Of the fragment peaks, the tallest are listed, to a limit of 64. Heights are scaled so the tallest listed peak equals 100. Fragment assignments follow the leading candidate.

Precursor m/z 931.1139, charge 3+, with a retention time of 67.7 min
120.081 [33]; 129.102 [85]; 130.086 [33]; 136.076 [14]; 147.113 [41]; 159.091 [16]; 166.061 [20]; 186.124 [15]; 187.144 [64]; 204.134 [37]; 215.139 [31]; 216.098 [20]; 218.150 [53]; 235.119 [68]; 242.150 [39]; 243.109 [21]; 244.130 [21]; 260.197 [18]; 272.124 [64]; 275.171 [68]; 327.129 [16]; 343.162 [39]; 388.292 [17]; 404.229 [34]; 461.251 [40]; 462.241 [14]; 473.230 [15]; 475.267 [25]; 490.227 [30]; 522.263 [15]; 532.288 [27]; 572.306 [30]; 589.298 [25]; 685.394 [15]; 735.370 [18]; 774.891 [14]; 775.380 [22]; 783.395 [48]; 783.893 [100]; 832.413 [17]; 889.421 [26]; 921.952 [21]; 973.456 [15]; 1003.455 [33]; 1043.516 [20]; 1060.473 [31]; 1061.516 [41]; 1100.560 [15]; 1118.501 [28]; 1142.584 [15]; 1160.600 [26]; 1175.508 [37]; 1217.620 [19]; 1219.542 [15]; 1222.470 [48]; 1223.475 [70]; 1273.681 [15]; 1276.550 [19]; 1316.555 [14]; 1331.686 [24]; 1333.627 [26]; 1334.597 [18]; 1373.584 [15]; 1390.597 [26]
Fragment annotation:
y1 +K: 147.113
y2 +A: 218.150
y3 +W: 404.229
y4 +A: 475.267
y6 +NE(+57.02): 775.380
y7 +N: 889.421
y8 +N: 1003.455
y9 +G: 1060.473
y10 +D: 1175.508
y11 +T: 1276.550
y12 +N: 1390.597
b3 +GDV: 272.124
b4 +A: 343.162
b5 +F: 490.227
b6 +V: 589.298
b8 +KD: 832.413
b10 +QT: 1061.516
b11 +V: 1160.600
b12 +I: 1273.681
y1-H2O: 129.102
y1-NH3: 130.086
y12-NH3: 1373.584
b10-H2O: 1043.516
b10-H2O^2+: 522.263
b11-H2O: 1142.584
a3: 244.130
immonium F: 120.081
immonium W: 159.091
Sequence: GDVAFVKDQTVIQNTDGNNNE(+57.02)AWAK (confidence 0.60)
Measured neutral mass: 2790.320 Da

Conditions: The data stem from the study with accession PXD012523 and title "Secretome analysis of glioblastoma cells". The sample was sourced from Homo sapiens. The study asks which proteins glioblastoma cells secrete under hypoxia in a PERK-dependent way. Conditioned serum-free media from LN308 cells were collected after 72 h under hypoxia or normoxia, with or without the PERK inhibitor GSK2606414, and analysed by label-free shotgun proteomics. Conditions of this sample: strain: LN308 glioblastoma cell line; material: conditioned medium (secretome); medium: serum-free DMEM; extract: ethanol-precipitated proteins, tryptic digest. Proteolytic enzyme: trypsin. Peptides were fragmented with HCD and the spectra were recorded on Q Exactive.